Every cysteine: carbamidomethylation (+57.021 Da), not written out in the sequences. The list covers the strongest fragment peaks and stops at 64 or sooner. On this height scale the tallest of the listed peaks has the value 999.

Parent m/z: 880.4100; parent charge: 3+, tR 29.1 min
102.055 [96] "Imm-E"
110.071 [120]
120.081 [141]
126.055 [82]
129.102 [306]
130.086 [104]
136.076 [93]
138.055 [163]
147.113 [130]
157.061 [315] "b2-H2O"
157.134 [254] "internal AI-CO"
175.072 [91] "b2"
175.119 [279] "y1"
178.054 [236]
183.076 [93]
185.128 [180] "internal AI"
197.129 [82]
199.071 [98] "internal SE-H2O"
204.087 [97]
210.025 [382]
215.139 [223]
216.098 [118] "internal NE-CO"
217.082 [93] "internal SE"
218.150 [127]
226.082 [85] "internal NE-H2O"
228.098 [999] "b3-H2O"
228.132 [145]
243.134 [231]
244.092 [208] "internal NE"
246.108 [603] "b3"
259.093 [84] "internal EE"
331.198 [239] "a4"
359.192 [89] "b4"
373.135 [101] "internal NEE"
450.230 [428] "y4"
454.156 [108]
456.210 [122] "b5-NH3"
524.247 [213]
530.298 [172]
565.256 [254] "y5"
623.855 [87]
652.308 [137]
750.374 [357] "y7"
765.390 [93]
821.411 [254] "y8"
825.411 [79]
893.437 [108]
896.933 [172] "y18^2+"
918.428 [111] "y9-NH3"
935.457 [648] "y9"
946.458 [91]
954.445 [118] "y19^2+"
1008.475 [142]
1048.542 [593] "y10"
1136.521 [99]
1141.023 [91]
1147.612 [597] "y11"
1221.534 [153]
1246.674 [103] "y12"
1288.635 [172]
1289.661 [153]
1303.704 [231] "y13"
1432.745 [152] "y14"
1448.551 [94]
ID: SSAINEEDGSSEEGVVINAGKDSTSR at M+1 (fairly confident, 90%)
Modifications: none | Formula: C104H172N32O48 | Explained intensity: 63% | Protein match: Protein MENT (MENT, Q9BUN1) | Protein's organism: Homo sapiens

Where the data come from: The analysed material came from Homo sapiens. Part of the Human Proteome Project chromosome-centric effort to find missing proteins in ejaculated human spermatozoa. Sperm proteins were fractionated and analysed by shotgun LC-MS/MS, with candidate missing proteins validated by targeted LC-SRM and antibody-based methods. Experimental condition: material: ejaculated spermatozoa. Digestion protease: trypsin. The data were collected using HCD fragmentation.